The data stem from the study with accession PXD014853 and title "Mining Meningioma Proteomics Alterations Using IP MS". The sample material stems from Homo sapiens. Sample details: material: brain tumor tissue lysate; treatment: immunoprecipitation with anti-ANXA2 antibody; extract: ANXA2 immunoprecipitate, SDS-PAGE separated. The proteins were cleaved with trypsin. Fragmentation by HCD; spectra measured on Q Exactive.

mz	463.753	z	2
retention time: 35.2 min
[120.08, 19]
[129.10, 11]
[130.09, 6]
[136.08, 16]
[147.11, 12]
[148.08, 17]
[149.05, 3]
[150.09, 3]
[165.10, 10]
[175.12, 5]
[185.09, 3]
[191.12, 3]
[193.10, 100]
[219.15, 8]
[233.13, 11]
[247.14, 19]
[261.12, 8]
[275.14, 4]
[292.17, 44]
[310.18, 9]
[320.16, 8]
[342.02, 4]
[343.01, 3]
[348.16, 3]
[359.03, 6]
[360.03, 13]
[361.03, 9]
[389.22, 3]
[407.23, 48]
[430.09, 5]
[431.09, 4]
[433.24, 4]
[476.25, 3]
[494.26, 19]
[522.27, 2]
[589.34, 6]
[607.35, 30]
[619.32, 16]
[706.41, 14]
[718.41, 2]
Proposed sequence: [+57.0215]-YVLSPYK
Estimated probability: 85%
Other contenders: -
Modifications: carbamidomethylation on the N-terminus; Elemental formula: C45H67N9O12; Calculated monoisotopic mass: 925.4909 Da; Bonds covered: 6 of 6; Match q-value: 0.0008; Residues the ladder does not order: none
Marked peaks:
  129.10 y1-H2O
  130.09 y1-NH3
  136.08 Imm-Y
  147.11 y1
  185.09 internal SP
  193.10 a1
  233.13 internal PY-CO
  261.12 internal PY
  292.17 a2
  310.18 y2
  320.16 b2
  348.16 internal SPY
  389.22 y3-H2O
  407.23 y3
  433.24 b3
  476.25 y4-H2O
  494.26 y4
  589.34 y5-H2O
  607.35 y5
  706.41 y6